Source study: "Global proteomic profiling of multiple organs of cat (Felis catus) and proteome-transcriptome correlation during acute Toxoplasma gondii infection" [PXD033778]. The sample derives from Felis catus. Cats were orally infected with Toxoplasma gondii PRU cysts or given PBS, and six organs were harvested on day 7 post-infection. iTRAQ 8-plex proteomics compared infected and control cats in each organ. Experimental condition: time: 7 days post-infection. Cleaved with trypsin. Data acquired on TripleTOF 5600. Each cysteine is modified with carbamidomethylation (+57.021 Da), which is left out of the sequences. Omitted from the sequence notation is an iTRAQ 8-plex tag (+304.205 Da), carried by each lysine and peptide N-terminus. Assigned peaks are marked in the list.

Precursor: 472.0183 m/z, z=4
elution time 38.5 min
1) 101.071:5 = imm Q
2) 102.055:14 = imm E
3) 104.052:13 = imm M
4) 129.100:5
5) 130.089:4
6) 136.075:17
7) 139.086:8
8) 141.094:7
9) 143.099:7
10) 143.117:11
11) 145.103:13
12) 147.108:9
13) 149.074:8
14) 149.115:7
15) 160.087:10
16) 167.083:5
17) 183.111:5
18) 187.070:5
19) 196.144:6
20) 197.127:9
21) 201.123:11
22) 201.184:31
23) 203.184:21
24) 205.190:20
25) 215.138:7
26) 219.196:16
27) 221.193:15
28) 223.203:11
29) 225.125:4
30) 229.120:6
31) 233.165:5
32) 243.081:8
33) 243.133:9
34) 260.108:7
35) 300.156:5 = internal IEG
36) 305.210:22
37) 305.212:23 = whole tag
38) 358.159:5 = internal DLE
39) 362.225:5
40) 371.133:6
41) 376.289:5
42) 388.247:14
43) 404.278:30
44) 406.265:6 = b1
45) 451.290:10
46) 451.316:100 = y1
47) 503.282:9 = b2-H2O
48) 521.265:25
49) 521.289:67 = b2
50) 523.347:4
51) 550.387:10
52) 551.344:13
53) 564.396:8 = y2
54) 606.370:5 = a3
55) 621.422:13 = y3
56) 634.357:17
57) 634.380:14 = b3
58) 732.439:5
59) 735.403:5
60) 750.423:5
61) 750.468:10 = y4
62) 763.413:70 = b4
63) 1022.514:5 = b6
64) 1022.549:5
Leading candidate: TDLEMQIEGLK
Confidence: confident
Chemical formula: C68[13C]14H141N19[15N]2O26S | Monoisotopic mass: 1884.0488 Da | Error: -2.5 ppm | Share of listed intensity explained: 43% | Backbone bonds with an ion: 9 of 10 | Source protein: Keratin, type I cytoskeletal 16 (KRT16, P08779) | Protein positions: 235-245 | Taxon: Homo sapiens | Stretches of unproven order: M5-Q6